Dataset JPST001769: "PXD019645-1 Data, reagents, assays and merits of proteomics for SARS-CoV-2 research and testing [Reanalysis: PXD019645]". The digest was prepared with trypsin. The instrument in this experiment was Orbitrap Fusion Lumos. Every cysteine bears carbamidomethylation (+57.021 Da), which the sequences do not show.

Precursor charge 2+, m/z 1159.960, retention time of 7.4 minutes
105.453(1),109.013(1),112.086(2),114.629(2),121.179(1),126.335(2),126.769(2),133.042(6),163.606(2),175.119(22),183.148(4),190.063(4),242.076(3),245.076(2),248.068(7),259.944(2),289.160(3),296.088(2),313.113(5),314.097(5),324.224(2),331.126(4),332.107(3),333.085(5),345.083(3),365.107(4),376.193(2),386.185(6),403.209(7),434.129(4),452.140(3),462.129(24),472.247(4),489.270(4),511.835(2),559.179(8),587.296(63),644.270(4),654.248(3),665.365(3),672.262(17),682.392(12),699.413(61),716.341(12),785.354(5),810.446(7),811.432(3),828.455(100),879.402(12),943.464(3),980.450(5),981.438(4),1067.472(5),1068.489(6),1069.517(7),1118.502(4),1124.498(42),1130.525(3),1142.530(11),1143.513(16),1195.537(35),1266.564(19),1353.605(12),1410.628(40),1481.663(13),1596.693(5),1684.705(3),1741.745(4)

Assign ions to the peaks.
587.296 -> y(5) | 1124.498 -> y(10) | 1410.628 -> y(14) | 1195.537 -> y(11) | 175.119 -> y(1) | 1266.564 -> y(12) | 1481.663 -> y(15) | 1353.605 -> y(13) | 879.402 -> y(7) | 716.341 -> y(6) | 403.209 -> y(3) | 248.068 -> internal SC | 133.042 -> imm C(cam) | 386.185 -> y(3)-NH3 | 1596.693 -> y(16) | 1067.472 -> y(9) | 980.450 -> y(8) | 314.097 -> b(3)-H2O | 331.126 -> internal GSDA | 332.107 -> b(3) | 245.076 -> b(2) | 112.086 -> imm R-NH3

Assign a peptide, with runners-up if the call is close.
{"EDSCSGSDAGSAAGSTYEPSPMR": "very strong, 99%"}